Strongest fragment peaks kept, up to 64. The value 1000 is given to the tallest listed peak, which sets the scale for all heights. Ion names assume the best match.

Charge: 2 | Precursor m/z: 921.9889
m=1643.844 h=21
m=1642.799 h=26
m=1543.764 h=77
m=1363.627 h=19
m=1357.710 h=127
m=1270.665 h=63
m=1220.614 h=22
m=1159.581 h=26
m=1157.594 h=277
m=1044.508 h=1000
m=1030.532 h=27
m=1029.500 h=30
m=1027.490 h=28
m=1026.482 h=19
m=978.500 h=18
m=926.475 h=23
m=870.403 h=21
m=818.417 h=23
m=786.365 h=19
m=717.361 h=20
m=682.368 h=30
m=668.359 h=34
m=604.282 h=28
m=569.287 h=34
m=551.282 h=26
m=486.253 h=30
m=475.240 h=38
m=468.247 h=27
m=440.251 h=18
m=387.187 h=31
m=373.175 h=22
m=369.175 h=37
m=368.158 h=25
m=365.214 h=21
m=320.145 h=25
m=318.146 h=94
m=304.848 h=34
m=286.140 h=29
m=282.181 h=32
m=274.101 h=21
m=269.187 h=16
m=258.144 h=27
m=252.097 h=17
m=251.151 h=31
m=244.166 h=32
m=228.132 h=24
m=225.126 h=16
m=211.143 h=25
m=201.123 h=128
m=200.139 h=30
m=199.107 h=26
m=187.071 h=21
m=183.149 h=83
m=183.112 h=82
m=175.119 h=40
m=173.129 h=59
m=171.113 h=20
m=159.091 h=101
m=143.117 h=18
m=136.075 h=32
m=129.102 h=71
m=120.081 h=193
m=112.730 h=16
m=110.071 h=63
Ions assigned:
* 175.12 = y(1) +R
* 475.24 = y(3) +NW
* 604.28 = y(4) +E
* 717.36 = y(5) +L
* 818.42 = y(6) +T
* 1044.51 = y(8) +PE
* 1157.59 = y(9) +L
* 1270.67 = y(10) +L
* 1357.71 = y(11) +S
* 1543.76 = y(13) +GE
* 201.12 = b(2) +VT
* 486.25 = b(5) +VGE
* 1026.48 = y(8)-H2O
* 1027.49 = y(8)-NH3
* 183.11 = b(2)-H2O
* 282.18 = b(3)-H2O
* 468.25 = b(5)-H2O
* 668.36 = b(7)-H2O
* 173.13 = a(2)
* 183.15 = int LP-CO
* 187.07 = int GE
* 211.14 = int LP
* 258.14 = int TVG
* 274.10 = int GES
* 286.14 = int VGE
* 387.19 = int TVGE
* 159.09 = W immonium
ID: VTVGESLLPETLENWR - probable, 90%
PTMs: none
Matched intensity: 67%
Cleavages seen: 11 of 15
Order taken from the database: V1-T2, G4-E5, P9-E10, N14-W15

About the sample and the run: Species of origin: Homo sapiens. Recorded for this sample: material: liver tissue; method: LC-MS/MS, Q Exactive HF. Fragmentation was carried out by HCD.